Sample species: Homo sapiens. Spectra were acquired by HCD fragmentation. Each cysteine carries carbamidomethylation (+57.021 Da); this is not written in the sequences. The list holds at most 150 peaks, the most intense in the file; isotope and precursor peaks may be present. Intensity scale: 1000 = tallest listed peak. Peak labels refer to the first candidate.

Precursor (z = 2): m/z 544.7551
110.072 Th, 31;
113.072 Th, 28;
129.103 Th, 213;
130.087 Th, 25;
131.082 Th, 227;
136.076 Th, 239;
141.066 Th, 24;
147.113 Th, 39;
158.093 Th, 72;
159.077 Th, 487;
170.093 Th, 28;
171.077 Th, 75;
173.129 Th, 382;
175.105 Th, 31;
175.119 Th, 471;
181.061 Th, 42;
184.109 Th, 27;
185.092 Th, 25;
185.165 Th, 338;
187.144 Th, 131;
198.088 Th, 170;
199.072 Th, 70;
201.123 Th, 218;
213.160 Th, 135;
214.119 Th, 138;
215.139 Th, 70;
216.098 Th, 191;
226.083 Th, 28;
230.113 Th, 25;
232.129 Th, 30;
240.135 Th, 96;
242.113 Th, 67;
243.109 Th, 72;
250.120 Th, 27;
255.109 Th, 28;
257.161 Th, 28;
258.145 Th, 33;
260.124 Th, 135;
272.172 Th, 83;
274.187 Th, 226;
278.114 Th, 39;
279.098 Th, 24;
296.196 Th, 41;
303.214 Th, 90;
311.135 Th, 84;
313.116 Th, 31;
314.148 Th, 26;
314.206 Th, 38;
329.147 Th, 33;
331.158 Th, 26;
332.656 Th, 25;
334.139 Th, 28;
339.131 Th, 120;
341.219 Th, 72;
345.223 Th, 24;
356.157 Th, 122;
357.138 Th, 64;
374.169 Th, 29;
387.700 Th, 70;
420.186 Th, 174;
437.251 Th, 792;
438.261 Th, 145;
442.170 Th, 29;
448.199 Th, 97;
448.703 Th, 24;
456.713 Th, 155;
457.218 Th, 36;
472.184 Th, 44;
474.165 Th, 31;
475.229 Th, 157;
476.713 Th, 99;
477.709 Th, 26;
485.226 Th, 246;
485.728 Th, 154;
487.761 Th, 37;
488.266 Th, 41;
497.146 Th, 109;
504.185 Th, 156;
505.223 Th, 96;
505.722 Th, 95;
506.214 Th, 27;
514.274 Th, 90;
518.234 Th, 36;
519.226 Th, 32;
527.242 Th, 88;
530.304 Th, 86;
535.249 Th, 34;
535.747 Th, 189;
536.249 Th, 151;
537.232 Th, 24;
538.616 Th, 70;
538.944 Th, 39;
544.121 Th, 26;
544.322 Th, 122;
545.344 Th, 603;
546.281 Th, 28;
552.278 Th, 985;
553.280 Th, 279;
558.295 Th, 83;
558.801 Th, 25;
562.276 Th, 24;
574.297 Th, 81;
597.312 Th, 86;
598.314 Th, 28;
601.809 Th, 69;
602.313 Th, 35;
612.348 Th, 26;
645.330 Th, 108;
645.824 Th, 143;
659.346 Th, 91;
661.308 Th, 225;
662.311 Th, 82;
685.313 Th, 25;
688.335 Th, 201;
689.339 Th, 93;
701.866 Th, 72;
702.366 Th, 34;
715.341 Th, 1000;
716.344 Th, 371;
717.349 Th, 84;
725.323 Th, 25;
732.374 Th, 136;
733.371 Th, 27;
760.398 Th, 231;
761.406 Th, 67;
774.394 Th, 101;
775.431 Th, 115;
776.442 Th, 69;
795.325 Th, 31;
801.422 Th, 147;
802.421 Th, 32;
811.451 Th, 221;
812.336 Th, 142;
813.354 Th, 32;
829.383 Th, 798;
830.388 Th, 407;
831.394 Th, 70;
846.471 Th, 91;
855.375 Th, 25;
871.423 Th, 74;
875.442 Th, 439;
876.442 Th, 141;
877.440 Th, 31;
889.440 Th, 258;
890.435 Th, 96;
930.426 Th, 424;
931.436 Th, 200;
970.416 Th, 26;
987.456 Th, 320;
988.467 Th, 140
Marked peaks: 131.082 a2; 136.076 immonium Y; 141.066 b2-H2O; 158.093 y1-NH3; 159.077 b2; 175.119 y1; 198.088 internal TN-H2O; 216.098 internal TN; 232.129 a3; 242.113 b3-H2O; 250.120 internal NY-CO; 257.161 y2-NH3; 260.124 b3; 274.187 y2; 278.114 internal NY; 279.098 internal YD; 356.157 b4-H2O; 357.138 b4-NH3; 374.169 b4; 437.251 y3; 456.713 y7-H2O^2; 457.218 y7-H2O^2 iso1; 485.226 y8-H2O^2; 485.728 y8-H2O^2 iso1; 519.226 b5-H2O; 535.249 y4-NH3; 535.747 parent-H2O^2; 536.249 parent-H2O^2 iso1; 537.232 b5; 552.278 y4; 553.280 y4 iso1; 715.341 y5; 716.344 y5 iso1; 717.349 y5 iso2; 829.383 y6; 830.388 y6 iso1; 831.394 y6 iso2; 930.426 y7; 931.436 y7 iso1; 987.456 y8; 988.467 y8 iso1
Matches:
  TGTNYDYVR [99%]
Mods: none | Mass error: +2.0 ppm | Bonds covered: 8 of 8 | From protein: Gigaxonin (GAN, Q9H2C0) | Precursor neutral mass: 1087.496 Da | Residues the ladder does not order: none